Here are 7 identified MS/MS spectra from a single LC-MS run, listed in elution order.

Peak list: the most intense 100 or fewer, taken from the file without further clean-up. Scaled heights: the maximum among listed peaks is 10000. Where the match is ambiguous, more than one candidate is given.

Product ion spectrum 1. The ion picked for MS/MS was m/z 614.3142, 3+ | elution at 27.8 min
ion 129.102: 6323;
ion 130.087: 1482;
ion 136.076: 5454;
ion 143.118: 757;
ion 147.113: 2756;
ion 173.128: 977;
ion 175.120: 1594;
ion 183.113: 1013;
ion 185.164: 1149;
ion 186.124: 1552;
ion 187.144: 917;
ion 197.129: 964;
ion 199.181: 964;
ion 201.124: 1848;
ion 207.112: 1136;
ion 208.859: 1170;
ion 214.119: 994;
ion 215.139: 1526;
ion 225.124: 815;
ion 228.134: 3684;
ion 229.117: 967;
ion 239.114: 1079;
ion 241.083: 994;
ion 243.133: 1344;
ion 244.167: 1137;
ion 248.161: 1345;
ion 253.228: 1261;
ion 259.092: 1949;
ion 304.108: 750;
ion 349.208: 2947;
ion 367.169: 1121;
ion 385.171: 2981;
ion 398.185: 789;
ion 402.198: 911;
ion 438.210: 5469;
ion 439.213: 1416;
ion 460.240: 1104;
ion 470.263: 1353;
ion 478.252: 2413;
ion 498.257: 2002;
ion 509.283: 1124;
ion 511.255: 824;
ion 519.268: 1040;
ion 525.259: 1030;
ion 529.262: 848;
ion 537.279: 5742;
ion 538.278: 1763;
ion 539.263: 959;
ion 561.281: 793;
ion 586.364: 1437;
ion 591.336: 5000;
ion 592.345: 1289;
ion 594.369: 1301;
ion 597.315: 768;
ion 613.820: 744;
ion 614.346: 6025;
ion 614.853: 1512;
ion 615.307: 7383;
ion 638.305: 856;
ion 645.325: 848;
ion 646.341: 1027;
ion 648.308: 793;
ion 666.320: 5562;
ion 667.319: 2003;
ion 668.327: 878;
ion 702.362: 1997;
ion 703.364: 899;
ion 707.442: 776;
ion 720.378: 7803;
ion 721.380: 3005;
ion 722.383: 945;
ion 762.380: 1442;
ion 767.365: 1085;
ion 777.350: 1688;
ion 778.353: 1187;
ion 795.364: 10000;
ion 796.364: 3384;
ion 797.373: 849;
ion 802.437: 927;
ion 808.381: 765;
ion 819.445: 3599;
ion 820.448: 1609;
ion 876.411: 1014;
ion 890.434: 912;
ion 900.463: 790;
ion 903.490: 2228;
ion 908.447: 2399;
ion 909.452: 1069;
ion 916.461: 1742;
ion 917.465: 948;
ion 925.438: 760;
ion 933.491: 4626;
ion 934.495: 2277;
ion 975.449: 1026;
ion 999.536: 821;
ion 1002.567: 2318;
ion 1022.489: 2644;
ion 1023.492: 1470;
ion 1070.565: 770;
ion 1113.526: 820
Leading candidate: HTQAVEELNVELETTK
How sure: 99%
Calculated mass: 1839.9214 Da
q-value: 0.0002
Residues whose order the peaks leave open: H1-T2
Fragment matches:
| m/z | ion |
|---|---|
| 129.102 | y1-H2O |
| 130.087 | y1-NH3 |
| 147.113 | y1 |
| 186.124 | internal-NV-CO |
| 201.124 | internal-VE-CO |
| 214.119 | internal-NV |
| 215.139 | internal-EL-CO |
| 225.124 | internal-EL-H2O |
| 228.134 | internal-LN |
| 229.117 | internal-VE |
| 239.114 | b2 |
| 241.083 | internal-EE-H2O |
| 243.133 | internal-EL |
| 248.161 | y2 |
| 259.092 | internal-EE |
| 349.208 | y3 |
| 367.169 | b3 |
| 398.185 | b7++ |
| 438.210 | b4 |
| 439.213 | b4 isotope |
| 460.240 | y4-H2O |
| 478.252 | y4 |
| 509.283 | a5 |
| 519.268 | b5-H2O |
| 537.279 | b5 |
| 538.278 | b5 isotope |
| 561.281 | b10++ |
| 591.336 | y5 |
| 592.345 | y5 isotope |
| 648.308 | b6-H2O |
| 666.320 | b6 |
| 667.319 | b6 isotope |
| 668.327 | b6 2nd isotope |
| 702.362 | y12++ |
| 720.378 | y6 |
| 721.380 | y6 isotope |
| 722.383 | y6 2nd isotope |
| 767.365 | a7 |
| 777.350 | b7-H2O |
| 778.353 | b7-H2O isotope |
| 795.364 | b7 |
| 796.364 | b7 isotope |
| 797.373 | b7 2nd isotope |
| 819.445 | y7 |
| 820.448 | y7 isotope |
| 890.434 | b8-H2O |
| 908.447 | b8 |
| 909.452 | b8 isotope |
| 916.461 | y8-NH3 |
| 917.465 | y8-NH3 isotope |
| 933.491 | y8 |
| 934.495 | y8 isotope |
| 1022.489 | b9 |
| 1023.492 | b9 isotope |

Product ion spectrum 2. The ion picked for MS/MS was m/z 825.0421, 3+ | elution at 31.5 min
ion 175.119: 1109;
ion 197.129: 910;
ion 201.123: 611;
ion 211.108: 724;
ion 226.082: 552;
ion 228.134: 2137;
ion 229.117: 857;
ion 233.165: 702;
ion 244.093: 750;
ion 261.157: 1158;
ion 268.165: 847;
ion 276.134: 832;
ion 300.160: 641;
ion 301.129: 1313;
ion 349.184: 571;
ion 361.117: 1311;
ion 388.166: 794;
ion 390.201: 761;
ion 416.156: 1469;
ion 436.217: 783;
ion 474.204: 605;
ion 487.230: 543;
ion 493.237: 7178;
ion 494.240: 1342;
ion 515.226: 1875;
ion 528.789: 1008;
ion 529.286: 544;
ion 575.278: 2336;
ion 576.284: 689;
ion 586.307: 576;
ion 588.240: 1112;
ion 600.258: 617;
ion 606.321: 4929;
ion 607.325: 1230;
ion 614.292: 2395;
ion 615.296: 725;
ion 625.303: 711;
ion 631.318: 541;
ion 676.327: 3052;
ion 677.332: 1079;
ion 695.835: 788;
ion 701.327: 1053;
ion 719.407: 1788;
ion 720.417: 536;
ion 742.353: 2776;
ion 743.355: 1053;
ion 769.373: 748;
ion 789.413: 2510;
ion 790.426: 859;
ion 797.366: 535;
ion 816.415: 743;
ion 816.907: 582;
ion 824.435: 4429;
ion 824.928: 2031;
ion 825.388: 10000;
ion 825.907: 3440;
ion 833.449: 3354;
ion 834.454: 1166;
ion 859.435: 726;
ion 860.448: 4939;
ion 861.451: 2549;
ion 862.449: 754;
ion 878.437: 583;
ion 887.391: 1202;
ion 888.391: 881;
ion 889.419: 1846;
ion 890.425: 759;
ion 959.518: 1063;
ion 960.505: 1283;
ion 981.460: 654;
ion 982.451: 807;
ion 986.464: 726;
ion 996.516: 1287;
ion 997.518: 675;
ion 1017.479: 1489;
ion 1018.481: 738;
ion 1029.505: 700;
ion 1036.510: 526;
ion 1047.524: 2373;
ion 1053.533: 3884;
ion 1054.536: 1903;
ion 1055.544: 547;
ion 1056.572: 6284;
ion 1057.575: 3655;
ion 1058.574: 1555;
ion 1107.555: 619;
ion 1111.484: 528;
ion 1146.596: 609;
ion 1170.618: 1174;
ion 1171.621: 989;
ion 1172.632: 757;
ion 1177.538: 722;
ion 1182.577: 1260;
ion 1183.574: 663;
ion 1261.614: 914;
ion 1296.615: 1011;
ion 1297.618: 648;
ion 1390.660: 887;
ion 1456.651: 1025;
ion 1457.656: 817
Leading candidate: YHDVVQFQC[+57.0215]NEGYNLIGSSSR
How sure: 99%
Calculated mass: 2472.1128 Da
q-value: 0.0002
Residues whose order the peaks leave open: Y1-H2
Fragment matches:
| m/z | ion |
|---|---|
| 175.119 | y1 |
| 226.082 | internal-NE-H2O |
| 228.134 | internal-VQ |
| 244.093 | internal-NE |
| 276.134 | internal-QF |
| 301.129 | b2 |
| 349.184 | y3 |
| 388.166 | a3 |
| 416.156 | b3 |
| 436.217 | y4 |
| 487.230 | a4 |
| 493.237 | y5 |
| 494.240 | y5 isotope |
| 515.226 | b4 |
| 606.321 | y6 |
| 607.325 | y6 isotope |
| 614.292 | b5 |
| 615.296 | b5 isotope |
| 719.407 | y7 |
| 742.353 | b6 |
| 743.355 | b6 isotope |
| 816.415 | y8-NH3 |
| 833.449 | y8 |
| 834.454 | y8 isotope |
| 889.419 | b7 |
| 890.425 | b7 isotope |
| 996.516 | y9 |
| 997.518 | y9 isotope |
| 1017.479 | b8 |
| 1018.481 | b8 isotope |
| 1036.510 | y10-NH3 |
| 1053.533 | y10 |
| 1054.536 | y10 isotope |
| 1055.544 | y10 2nd isotope |
| 1182.577 | y11 |
| 1183.574 | y11 isotope |
| 1296.615 | y12 |
| 1297.618 | y12 isotope |
| 1456.651 | y13 |
| 1457.656 | y13 isotope |

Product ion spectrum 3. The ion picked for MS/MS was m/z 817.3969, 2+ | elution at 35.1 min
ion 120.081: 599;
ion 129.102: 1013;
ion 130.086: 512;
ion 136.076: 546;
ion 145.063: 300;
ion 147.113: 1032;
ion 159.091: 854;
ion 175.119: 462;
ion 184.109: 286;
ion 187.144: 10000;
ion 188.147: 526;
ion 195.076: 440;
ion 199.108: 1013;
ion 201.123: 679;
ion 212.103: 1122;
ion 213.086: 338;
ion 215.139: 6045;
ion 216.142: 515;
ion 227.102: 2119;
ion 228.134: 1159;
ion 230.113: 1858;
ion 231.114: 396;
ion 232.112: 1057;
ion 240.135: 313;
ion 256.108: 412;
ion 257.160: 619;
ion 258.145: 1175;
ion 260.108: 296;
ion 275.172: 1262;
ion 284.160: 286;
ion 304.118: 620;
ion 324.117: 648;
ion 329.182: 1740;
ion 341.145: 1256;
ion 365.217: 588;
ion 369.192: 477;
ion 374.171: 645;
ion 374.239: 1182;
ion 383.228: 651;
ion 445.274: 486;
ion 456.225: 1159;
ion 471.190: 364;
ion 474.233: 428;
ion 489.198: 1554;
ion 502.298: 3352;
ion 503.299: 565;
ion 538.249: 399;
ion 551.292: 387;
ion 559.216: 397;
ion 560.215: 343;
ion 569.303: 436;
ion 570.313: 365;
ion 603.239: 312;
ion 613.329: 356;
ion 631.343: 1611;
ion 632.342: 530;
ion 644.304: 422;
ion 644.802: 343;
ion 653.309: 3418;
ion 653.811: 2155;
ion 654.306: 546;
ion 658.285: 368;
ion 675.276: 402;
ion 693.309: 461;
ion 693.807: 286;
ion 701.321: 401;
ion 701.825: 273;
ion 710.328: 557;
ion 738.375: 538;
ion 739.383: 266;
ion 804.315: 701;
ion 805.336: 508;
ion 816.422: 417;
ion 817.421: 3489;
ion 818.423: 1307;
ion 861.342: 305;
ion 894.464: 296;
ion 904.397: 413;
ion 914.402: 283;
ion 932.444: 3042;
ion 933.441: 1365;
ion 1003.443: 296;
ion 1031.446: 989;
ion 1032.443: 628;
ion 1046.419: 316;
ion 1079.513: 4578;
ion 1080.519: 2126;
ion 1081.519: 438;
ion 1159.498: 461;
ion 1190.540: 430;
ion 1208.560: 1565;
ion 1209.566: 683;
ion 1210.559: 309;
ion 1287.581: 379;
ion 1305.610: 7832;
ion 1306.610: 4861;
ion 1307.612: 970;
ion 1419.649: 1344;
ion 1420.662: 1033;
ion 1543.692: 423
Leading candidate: TLNPEFDWEGAVQK
How sure: 99%
Calculated mass: 1632.7784 Da
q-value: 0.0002
Residues whose order the peaks leave open: T1-L2, D7-W8
Fragment matches:
| m/z | ion |
|---|---|
| 120.081 | F immonium |
| 129.102 | y1-H2O |
| 130.086 | y1-NH3 |
| 147.113 | y1 |
| 159.091 | W immonium |
| 184.109 | internal-NP-CO |
| 187.144 | a2 |
| 188.147 | a2 isotope |
| 199.108 | internal-PE-CO |
| 212.103 | internal-NP |
| 215.139 | b2 |
| 216.142 | b2 isotope |
| 227.102 | internal-PE |
| 228.134 | internal-LN |
| 257.160 | y2-H2O |
| 258.145 | y2-NH3 |
| 275.172 | y2 |
| 329.182 | b3 |
| 341.145 | internal-NPE |
| 374.171 | internal-PEF |
| 374.239 | y3 |
| 445.274 | y4 |
| 489.198 | internal-PEFD |
| 502.298 | y5 |
| 503.299 | y5 isotope |
| 538.249 | b5-NH3 |
| 613.329 | y6-H2O |
| 631.343 | y6 |
| 632.342 | y6 isotope |
| 644.304 | y11-H2O++ |
| 644.802 | y11-H2O++ isotope |
| 653.309 | y11++ |
| 653.811 | y11++ isotope |
| 675.276 | internal-PEFDW |
| 701.321 | y12-H2O++ |
| 701.825 | y12-H2O++ isotope |
| 710.328 | y12++ |
| 804.315 | internal-PEFDWE |
| 932.444 | y8 |
| 933.441 | y8 isotope |
| 1003.443 | b8 |
| 1079.513 | y9 |
| 1080.519 | y9 isotope |
| 1081.519 | y9 2nd isotope |
| 1190.540 | y10-H2O |
| 1208.560 | y10 |
| 1209.566 | y10 isotope |
| 1210.559 | y10 2nd isotope |
| 1287.581 | y11-H2O |
| 1305.610 | y11 |
| 1306.610 | y11 isotope |
| 1307.612 | y11 2nd isotope |
| 1419.649 | y12 |
| 1420.662 | y12 isotope |

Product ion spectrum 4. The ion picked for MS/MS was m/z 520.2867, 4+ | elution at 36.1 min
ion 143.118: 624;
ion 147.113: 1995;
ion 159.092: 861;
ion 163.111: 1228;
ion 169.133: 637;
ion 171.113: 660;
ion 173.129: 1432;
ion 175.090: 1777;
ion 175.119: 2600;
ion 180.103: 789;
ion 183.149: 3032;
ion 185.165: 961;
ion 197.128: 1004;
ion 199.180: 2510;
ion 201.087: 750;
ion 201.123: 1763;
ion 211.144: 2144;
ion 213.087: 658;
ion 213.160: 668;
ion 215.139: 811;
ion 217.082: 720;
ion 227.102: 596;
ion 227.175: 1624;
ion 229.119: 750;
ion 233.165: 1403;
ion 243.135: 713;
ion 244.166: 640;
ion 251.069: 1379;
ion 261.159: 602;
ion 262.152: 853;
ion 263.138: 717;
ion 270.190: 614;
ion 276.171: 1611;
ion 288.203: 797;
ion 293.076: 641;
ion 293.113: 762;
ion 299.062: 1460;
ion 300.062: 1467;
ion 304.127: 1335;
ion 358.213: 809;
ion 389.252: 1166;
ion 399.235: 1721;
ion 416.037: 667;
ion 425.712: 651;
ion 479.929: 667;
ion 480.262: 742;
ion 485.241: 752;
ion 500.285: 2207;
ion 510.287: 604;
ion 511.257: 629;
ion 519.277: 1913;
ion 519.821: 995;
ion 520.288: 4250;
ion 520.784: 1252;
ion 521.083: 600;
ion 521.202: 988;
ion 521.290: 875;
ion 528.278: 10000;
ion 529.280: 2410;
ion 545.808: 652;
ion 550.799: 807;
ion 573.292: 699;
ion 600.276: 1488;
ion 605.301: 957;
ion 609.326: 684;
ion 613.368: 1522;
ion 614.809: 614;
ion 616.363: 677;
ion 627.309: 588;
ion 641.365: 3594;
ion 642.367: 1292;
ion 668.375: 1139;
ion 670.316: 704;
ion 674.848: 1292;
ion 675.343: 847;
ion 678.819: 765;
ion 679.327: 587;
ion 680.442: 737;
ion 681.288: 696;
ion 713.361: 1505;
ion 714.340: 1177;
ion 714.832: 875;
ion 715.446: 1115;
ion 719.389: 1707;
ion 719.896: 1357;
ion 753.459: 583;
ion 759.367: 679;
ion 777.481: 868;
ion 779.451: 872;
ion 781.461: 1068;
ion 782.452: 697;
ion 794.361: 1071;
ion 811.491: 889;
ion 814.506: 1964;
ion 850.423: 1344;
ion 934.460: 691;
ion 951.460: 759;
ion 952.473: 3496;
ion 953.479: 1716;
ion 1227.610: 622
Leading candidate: RLEELPLFKPEVAAHSEL
How sure: 90%
Calculated mass: 2077.1208 Da
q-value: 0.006
Residues whose order the peaks leave open: R1-L2, P6-K9, P10-V12, A13-L18
Fragment matches:
| m/z | ion |
|---|---|
| 243.135 | y2-H2O |
| 270.190 | b2 |
| 358.213 | internal-PLF |
| 389.252 | internal-LFK |
| 399.235 | b3 |
| 479.929 | y13+++ |
| 480.262 | y13+++ isotope |
| 500.285 | a4 |
| 520.288 | p++++ |
| 528.278 | b4 |
| 529.280 | b4 isotope |
| 605.301 | internal-PEVAAH |
| 613.368 | a5 |
| 627.309 | y6 |
| 641.365 | b5 |
| 642.367 | b5 isotope |
| 668.375 | b11-NH3++ |
| 719.389 | y13++ |
| 719.896 | y13++ isotope |
| 934.460 | y9-H2O |
| 952.473 | y9 |
| 953.479 | y9 isotope |

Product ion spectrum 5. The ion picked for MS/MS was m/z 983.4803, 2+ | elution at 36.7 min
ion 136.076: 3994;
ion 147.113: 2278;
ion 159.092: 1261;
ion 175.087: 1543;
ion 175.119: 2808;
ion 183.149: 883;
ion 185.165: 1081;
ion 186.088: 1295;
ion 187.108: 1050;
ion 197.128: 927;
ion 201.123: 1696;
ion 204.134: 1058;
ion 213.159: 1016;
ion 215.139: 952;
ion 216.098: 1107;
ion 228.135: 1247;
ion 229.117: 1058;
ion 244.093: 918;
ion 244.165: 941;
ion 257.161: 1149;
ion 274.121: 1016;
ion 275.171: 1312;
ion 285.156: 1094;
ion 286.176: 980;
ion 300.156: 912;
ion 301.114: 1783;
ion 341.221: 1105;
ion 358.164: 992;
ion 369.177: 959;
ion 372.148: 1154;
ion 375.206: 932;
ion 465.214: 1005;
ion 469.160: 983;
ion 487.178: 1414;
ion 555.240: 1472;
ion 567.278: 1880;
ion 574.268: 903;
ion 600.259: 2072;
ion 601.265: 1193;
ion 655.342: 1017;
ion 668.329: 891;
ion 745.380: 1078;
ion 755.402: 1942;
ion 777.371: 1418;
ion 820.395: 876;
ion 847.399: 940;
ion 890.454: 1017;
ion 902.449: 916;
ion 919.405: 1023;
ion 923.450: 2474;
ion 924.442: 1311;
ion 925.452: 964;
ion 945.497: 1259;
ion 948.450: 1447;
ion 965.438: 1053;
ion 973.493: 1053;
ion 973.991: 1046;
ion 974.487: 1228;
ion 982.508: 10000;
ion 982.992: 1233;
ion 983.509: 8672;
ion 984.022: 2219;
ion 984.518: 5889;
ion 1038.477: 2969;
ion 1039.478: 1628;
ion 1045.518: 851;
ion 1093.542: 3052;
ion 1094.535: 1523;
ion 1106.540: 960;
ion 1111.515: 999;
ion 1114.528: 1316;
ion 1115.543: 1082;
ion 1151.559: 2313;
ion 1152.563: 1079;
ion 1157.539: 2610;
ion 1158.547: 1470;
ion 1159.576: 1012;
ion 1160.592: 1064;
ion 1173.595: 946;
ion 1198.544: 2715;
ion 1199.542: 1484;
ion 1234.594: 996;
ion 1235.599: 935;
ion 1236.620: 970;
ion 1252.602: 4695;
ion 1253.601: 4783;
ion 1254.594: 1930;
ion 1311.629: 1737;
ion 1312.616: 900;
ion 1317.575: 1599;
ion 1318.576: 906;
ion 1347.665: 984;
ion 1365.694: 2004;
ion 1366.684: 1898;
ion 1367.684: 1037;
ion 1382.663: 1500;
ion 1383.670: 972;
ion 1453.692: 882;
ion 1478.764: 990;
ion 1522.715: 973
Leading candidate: AGGVVEAAISYTGDVSNPMK
How sure: 99%
Calculated mass: 1964.9513 Da
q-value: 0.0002
Residues whose order the peaks leave open: A1-G3, V5-E6, G13-N17, P18-M19
Fragment matches:
| m/z | ion |
|---|---|
| 136.076 | Y immonium |
| 147.113 | y1 |
| 186.088 | b3 |
| 257.161 | a4 |
| 285.156 | b4 |
| 375.206 | y3 |
| 655.342 | b8 |
| 847.399 | y8 |
| 948.450 | y9 |
| 1111.515 | y10 |
| 1198.544 | y11 |
| 1199.542 | y11 isotope |
| 1311.629 | y12 |
| 1382.663 | y13 |
| 1383.670 | y13 isotope |
| 1453.692 | y14 |
Probable second peptide in the scan: DGQADLITLDGGEIYEAGK [z=2] - y2 204.134, y3 275.171, b3 301.114, b5 487.178, y5 567.278, b6 600.259, y9 923.450, y10 1038.477, y11 1151.559, y12 1252.602, y13 1365.694

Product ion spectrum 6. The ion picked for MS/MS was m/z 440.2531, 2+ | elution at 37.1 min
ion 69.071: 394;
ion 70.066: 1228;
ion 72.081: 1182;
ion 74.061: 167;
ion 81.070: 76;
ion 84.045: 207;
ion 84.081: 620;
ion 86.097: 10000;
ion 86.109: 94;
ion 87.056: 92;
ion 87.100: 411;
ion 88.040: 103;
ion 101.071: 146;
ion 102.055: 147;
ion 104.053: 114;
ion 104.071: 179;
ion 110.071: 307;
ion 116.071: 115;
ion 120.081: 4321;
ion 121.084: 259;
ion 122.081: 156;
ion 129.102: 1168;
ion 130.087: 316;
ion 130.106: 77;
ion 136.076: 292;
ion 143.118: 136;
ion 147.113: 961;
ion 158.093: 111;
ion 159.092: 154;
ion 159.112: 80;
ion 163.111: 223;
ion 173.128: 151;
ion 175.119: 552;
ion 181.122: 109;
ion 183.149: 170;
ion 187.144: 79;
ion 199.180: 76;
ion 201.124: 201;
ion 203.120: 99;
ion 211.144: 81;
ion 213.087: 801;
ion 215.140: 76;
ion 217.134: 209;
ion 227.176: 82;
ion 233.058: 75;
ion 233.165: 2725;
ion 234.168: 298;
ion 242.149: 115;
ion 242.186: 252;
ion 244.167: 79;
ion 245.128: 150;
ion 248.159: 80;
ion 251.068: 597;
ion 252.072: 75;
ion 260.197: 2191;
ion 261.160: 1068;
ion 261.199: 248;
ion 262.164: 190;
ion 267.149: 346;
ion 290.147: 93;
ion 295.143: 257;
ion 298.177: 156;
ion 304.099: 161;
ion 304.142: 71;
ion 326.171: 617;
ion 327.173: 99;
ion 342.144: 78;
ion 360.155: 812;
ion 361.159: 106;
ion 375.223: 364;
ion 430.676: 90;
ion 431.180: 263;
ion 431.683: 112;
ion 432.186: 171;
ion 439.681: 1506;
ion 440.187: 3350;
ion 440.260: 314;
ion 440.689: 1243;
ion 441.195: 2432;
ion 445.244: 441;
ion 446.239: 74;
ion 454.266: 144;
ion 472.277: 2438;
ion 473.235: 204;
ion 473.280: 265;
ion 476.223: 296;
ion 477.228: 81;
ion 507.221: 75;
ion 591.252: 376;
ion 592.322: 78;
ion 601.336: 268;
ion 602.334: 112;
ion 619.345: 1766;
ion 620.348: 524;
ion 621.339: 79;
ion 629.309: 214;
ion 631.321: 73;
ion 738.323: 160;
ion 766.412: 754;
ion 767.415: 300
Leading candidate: IFFPDIK
How sure: 99%
Calculated mass: 878.4902 Da
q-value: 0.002
Residues whose order the peaks leave open: none
Fragment matches:
| m/z | ion |
|---|---|
| 70.066 | P immonium |
| 84.081 | K-NH3 immonium |
| 86.097 | L/I immonium |
| 87.100 | L/I immonium isotope |
| 88.040 | D immonium |
| 120.081 | F immonium |
| 121.084 | F immonium isotope |
| 129.102 | y1-H2O |
| 130.087 | y1-NH3 |
| 130.106 | y1-H2O isotope |
| 147.113 | y1 |
| 213.087 | internal-PD |
| 217.134 | internal-FP-CO |
| 233.165 | a2 |
| 234.168 | a2 isotope |
| 242.186 | y2-H2O |
| 245.128 | internal-FP |
| 260.197 | y2 |
| 261.160 | b2 |
| 261.199 | y2 isotope |
| 262.164 | b2 isotope |
| 267.149 | internal-FF-CO |
| 295.143 | internal-FF |
| 326.171 | internal-PDI |
| 327.173 | internal-PDI isotope |
| 360.155 | internal-FPD |
| 361.159 | internal-FPD isotope |
| 375.223 | y3 |
| 454.266 | y4-H2O |
| 472.277 | y4 |
| 473.235 | internal-FPDI |
| 473.280 | y4 isotope |
| 507.221 | internal-FFPD |
| 601.336 | y5-H2O |
| 602.334 | y5-H2O isotope |
| 619.345 | y5 |
| 620.348 | y5 isotope |
| 766.412 | y6 |
| 767.415 | y6 isotope |

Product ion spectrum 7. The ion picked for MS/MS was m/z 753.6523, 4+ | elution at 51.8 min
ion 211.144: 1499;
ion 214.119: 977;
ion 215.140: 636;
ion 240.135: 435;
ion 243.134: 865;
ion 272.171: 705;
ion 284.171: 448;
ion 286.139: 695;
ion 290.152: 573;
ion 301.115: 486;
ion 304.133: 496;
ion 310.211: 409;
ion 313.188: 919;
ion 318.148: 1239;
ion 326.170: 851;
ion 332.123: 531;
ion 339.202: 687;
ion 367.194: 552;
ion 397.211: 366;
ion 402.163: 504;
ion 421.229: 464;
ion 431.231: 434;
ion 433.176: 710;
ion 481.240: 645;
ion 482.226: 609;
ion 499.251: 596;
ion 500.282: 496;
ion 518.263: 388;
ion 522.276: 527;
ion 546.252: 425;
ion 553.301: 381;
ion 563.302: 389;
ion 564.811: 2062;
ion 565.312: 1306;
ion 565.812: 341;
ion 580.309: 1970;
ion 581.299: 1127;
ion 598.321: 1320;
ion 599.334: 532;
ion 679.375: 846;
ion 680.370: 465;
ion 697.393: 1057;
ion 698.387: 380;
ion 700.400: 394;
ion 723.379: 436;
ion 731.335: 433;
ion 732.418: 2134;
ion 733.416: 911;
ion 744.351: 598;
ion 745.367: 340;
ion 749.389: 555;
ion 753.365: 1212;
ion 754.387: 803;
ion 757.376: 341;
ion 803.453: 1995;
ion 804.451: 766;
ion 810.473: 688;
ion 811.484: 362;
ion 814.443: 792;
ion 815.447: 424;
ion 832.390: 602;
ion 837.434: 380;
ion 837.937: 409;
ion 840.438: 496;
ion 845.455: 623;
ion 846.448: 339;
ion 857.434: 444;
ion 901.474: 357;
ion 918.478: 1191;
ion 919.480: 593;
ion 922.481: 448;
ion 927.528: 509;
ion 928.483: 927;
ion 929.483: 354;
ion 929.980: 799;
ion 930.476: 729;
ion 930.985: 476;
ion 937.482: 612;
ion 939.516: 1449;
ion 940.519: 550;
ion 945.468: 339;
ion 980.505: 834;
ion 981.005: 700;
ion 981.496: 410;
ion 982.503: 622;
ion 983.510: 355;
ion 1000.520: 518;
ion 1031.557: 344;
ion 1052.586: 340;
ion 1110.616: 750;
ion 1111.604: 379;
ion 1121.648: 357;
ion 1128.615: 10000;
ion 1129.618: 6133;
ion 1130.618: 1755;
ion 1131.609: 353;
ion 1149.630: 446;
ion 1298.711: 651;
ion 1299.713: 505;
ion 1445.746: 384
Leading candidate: EGVVNVVLELTGQDIM[+15.9949]GIPLDAPLTHHK
How sure: 99%
Calculated mass: 3010.5798 Da
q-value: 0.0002
Residues whose order the peaks leave open: E1-V3, V4-N5, D14-I15, G17-I18, P23-L24, H27-K28
Fragment matches:
| m/z | ion |
|---|---|
| 211.144 | internal-IP |
| 214.119 | internal-VN |
| 215.140 | internal-LT |
| 243.134 | internal-LE |
| 284.171 | y2 |
| 286.139 | b3 |
| 301.115 | internal-GQD |
| 313.188 | internal-VVN |
| 318.148 | internal-IM[+15.9949]G |
| 326.170 | internal-PLD |
| 367.194 | b4-H2O |
| 397.211 | internal-PLDA |
| 402.163 | internal-TGQD |
| 421.229 | y3 |
| 431.231 | internal-IM[+15.9949]GI |
| 433.176 | internal-DIM[+15.9949]G |
| 481.240 | b5-H2O |
| 482.226 | b5-NH3 |
| 499.251 | b5 |
| 522.276 | y4 |
| 564.811 | y10++ |
| 565.312 | y10++ isotope |
| 565.812 | y10++ 2nd isotope |
| 580.309 | b6-H2O |
| 581.299 | b6-NH3 |
| 598.321 | b6 |
| 679.375 | b7-H2O |
| 680.370 | b7-NH3 |
| 697.393 | b7 |
| 723.379 | y13++ |
| 732.418 | y6 |
| 733.416 | y6 isotope |
| 749.389 | p-NH3++++ |
| 803.453 | y7 |
| 804.451 | y7 isotope |
| 810.473 | b8 |
| 837.434 | y15++ |
| 837.937 | y15++ isotope |
| 901.474 | y16++ |
| 918.478 | y8 |
| 919.480 | y8 isotope |
| 922.481 | b9-NH3 |
| 929.980 | y17++ |
| 930.476 | y17++ isotope |
| 930.985 | y17++ 2nd isotope |
| 939.516 | b9 |
| 940.519 | b9 isotope |
| 980.505 | y18++ |
| 981.005 | y18++ isotope |
| 1031.557 | y9 |
| 1052.586 | b10 |
| 1110.616 | y10-H2O |
| 1111.604 | y10-NH3 |
| 1128.615 | y10 |
| 1129.618 | y10 isotope |
| 1130.618 | y10 2nd isotope |
| 1298.711 | y12 |
| 1299.713 | y12 isotope |
| 1445.746 | y13 |

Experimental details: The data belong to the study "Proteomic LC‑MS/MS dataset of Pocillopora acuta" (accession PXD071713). The biological material was derived from Pocillopora acuta. Experimental condition: material: whole larvae (pool of 10); time: stage 4 settler. The protease used was trypsin. Instrument: Q Exactive HF, HCD.